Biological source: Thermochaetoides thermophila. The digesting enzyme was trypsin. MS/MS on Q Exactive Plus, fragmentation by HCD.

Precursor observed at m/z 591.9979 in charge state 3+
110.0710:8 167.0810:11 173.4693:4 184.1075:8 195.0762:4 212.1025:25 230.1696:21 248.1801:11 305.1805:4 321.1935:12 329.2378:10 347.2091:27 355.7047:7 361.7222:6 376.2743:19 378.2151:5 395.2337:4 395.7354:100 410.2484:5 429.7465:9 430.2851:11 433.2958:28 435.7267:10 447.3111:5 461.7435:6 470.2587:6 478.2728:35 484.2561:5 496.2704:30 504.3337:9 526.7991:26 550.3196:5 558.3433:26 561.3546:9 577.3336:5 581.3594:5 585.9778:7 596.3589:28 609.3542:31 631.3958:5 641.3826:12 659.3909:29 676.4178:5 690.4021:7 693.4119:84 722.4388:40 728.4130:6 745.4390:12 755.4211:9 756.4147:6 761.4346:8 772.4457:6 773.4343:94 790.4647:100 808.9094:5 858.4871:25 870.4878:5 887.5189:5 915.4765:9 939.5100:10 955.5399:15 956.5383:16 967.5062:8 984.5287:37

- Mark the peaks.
  int NP-CO at 184.11, int NP at 212.10, intact tag at 230.17, b1 at 329.24, y4++ at 347.21, y1 at 376.27, y5++ at 395.74, b2 at 430.29, y2 at 433.30, b3 at 558.34, y3 at 596.36, a4 at 631.40, b4-H2O at 641.38, b4 at 659.39, y4 at 693.41, a5 at 745.44, b5-H2O at 755.42, b5 at 773.43, y5 at 790.46, b6 at 870.49, a7 at 956.54, b7-NH3 at 967.51, b7 at 984.53

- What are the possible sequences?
  1) (tmt)-VTQTNPNPPYGK(tmt): 0.99

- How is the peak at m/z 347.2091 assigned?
  mz=347.2091; ion=y4++; description=the last 4 residues (PYGK), charge 2+

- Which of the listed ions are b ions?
  b1, b2, b3, b4, b5, b6 and b7.

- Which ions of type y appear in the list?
  y1, y2, y3, y4 and y5.